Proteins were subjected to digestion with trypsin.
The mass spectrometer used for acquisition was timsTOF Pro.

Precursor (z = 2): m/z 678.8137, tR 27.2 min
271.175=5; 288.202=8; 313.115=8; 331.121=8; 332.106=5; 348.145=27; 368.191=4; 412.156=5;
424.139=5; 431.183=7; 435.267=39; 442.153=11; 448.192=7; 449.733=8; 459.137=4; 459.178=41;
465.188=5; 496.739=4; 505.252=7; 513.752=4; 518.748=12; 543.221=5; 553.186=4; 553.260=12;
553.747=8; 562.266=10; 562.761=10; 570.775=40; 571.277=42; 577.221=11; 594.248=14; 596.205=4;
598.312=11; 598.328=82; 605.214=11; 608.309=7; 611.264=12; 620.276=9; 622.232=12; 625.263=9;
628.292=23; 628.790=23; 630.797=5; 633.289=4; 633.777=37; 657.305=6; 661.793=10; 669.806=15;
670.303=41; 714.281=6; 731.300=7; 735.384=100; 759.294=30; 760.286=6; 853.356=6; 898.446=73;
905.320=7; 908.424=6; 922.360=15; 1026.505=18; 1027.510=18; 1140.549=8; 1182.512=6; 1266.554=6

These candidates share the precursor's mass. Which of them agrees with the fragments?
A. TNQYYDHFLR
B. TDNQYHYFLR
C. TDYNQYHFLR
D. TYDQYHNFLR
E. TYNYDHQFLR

Selected: B, TDNQYHYFLR. In terms of matched b and y ions, the counts are 6 for A, 16 for B, 8 for C, 5 for D and 5 for E.

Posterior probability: 0.99
Peak identities: 288.202 = y2, 435.267 = y3, 598.328 = y4, 735.384 = y5, 368.191 = y5++, 898.446 = y6, 449.733 = y6++, 1026.505 = y7, 513.752 = y7++, 1140.549 = y8, 570.775 = y8++, 628.292 = y9++, 331.121 = b3, 459.178 = b4, 622.232 = b5, 759.294 = b6, 922.360 = b7, 1182.512 = b9, 271.175 = y2-NH3, 562.266 = y8-NH3++, 313.115 = b3-H2O, 442.153 = b4-NH3, 605.214 = b5-NH3, 905.320 = b7-NH3, 431.183 = a4, 594.248 = a5, 731.300 = a6, 669.806 = prec-H2O++, 670.303 = prec-NH3++, 448.192 = int HYF, 543.221 = int NQYH, 571.277 = y8++ iso1, 628.790 = y9++ iso1, 1027.510 = y7 iso1